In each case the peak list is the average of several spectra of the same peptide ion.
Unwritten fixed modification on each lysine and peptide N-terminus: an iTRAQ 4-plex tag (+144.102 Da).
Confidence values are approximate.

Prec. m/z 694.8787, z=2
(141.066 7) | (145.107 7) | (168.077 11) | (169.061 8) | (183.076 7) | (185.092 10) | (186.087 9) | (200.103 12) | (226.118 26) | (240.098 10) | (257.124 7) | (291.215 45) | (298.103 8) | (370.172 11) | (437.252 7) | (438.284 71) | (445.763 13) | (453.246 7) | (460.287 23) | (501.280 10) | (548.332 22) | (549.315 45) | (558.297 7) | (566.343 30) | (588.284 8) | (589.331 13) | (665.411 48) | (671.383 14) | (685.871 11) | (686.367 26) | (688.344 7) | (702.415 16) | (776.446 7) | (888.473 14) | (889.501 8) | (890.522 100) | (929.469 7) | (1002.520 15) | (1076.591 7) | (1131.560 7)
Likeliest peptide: LENGEIETIAR
Posterior probability: 99%
Close rivals: none
Theoretical neutral mass: 1387.7429 Da
Share of listed intensity explained: 22%
Bonds covered: 7 of 10
Identified fragments:
(141.066 7) <n/a> | (145.107 7) <intact tag> | (168.077 11) <n/a> | (169.061 8) <n/a> | (183.076 7) <n/a> | (185.092 10) <n/a> | (186.087 9) <n/a> | (200.103 12) <n/a> | (226.118 26) <n/a> | (240.098 10) <n/a> | (257.124 7) <n/a> | (291.215 45) <n/a> | (298.103 8) <n/a> | (370.172 11) <n/a> | (437.252 7) <n/a> | (438.284 71) <n/a> | (445.763 13) <n/a> | (453.246 7) <n/a> | (460.287 23) <y4> | (501.280 10) <b3> | (548.332 22) <n/a> | (549.315 45) <n/a> | (558.297 7) <b4> | (566.343 30) <n/a> | (588.284 8) <n/a> | (589.331 13) <y5> | (665.411 48) <n/a> | (671.383 14) <n/a> | (685.871 11) <p-H2O^2+> | (686.367 26) <p-NH3^2+> | (688.344 7) <n/a> | (702.415 16) <y6> | (776.446 7) <n/a> | (888.473 14) <y8> | (889.501 8) <n/a> | (890.522 100) <n/a> | (929.469 7) <b7> | (1002.520 15) <y9> | (1076.591 7) <n/a> | (1131.560 7) <y10>

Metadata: The sample is from Plasmodium falciparum. Acquired with HCD fragmentation.